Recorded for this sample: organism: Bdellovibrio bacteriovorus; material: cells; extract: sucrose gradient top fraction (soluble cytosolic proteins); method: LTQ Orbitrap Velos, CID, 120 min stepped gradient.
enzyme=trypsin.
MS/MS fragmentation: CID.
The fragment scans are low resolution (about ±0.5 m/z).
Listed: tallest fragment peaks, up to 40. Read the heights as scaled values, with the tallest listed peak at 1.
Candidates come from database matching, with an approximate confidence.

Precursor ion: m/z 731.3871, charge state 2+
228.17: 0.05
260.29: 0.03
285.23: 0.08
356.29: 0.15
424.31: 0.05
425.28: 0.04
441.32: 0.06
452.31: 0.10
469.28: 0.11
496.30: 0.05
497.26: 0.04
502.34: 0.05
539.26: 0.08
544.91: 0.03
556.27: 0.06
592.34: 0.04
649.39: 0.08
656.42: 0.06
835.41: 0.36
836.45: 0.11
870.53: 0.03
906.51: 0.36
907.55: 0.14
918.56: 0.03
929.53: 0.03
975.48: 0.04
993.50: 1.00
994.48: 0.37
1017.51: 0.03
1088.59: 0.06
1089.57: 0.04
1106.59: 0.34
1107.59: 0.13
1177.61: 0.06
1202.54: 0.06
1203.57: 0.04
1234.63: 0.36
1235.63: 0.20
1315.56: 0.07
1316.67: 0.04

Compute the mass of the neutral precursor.
First m/z − 1.00728, then × 2: 1460.760 Da.

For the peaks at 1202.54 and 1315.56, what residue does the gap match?
The step is 113.02; leucine or isoleucine (L/I) has residue mass 113.08 and matches it.

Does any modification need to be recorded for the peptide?
Yes, it is modified: oxidation on M10.

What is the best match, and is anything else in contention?
1. NIGAISADAM[+15.9949]EILK (confidence 99%)

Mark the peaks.
993.50 → y9
994.48 → y9+i
835.41 → y7
906.51 → y8
1234.63 → y12
1106.59 → y10
1235.63 → y12+i
356.29 → b4 or y3-NH3
907.55 → y8+i
1107.59 → y10+i
469.28 → b5
836.45 → y7+i
452.31 → b5-NH3
539.26 → b6-NH3
285.23 → b3
649.39 → y5
1315.56 → b13
1202.54 → b12
556.27 → b6
441.32 → a5
1088.59 → y10-H2O
1177.61 → y11
228.17 → b2
502.34 → y4
1316.67 → b13+i
975.48 → y9-H2O
1203.57 → b12+i
544.91 → y10-H2O²⁺
260.29 → y2